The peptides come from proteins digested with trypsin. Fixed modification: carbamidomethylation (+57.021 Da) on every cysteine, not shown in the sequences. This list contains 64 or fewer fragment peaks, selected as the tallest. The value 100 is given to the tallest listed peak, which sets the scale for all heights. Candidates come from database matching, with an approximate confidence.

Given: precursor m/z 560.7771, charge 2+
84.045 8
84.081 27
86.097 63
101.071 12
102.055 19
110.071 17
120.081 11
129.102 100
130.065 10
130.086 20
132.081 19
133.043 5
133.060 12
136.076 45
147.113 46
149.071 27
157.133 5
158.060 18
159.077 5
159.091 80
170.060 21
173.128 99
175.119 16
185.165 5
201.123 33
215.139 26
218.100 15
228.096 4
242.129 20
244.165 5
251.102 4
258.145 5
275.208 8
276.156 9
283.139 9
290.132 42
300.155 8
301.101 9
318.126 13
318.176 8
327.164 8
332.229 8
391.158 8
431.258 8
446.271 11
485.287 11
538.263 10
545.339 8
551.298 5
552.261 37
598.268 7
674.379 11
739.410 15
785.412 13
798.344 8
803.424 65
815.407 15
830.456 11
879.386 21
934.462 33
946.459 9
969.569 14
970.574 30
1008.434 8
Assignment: WMEEVNGKK [0.99]
Modified residues: none
Chemical formula: C49H77N13O15S
Monoisotopic mass: 1119.5383 Da
Precursor mass error: +1.2 ppm
Stretches of unproven order: none
Ion assignments:
y1-H2O 129.102
Imm-W 159.091
y7 803.424
y1 147.113
a2 290.132
precursor-NH3++ 552.261
y8 934.462
Imm-K-NH3 84.081
y1-NH3 130.086
Imm-E 102.055
y7-H2O 785.412
b2 318.126
y6 674.379
y4 446.271
y3 332.229
Imm-E-H2O 84.045
y5 545.339
y2 275.208